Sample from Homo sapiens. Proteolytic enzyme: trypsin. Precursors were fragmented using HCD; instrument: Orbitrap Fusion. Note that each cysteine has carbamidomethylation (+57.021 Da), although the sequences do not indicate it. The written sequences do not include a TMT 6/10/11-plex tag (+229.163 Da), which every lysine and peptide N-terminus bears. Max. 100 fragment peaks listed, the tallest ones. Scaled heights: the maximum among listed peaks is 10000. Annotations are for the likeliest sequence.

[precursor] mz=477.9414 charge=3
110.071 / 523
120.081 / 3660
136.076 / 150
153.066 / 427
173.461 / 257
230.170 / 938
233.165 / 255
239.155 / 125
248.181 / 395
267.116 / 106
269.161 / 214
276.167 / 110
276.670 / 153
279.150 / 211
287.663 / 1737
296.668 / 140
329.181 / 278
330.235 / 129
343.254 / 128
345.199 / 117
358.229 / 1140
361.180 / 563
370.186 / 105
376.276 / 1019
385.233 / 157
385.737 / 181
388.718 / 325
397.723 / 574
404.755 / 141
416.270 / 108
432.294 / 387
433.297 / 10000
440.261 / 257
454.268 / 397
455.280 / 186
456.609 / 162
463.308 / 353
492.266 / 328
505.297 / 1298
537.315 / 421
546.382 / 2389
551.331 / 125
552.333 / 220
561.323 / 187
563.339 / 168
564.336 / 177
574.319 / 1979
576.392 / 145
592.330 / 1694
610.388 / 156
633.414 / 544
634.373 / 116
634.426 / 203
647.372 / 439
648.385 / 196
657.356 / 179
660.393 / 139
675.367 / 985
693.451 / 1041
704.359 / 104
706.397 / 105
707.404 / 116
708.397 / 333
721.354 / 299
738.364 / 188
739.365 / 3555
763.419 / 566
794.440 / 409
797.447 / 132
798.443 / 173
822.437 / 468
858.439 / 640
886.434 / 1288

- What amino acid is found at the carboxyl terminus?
  K = lysine.

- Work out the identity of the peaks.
  376.276: y1 | 433.297: y2 | 546.382: y3 | 693.451: y4 | 358.229: b1 | 505.297: b2 | 592.330: b3 | 739.365: b4 | 886.434: b5 | 416.270: y2-NH3 | 574.319: b3-H2O | 675.367: b4-CH4SO | 721.354: b4-H2O | 822.437: b5-CH4SO | 330.235: a1 | 564.336: a3 | 858.439: a5 | 456.609: precursor-CH4SO^3+ | 120.081: F immonium | 230.170: cleaved tag

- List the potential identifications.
  QFSM(+15.99)FLGK
Certainty: high, 99%
Could also be: -

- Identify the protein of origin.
  Glutathione S-transferase Mu 3 (GSTM3, P21266), residues 141 to 148.

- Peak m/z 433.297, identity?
  Ion y2 is the peak at m/z 433.297: the last 2 residues (GK), charge 1+.

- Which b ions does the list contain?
  b1, b2, b3, b4 and b5.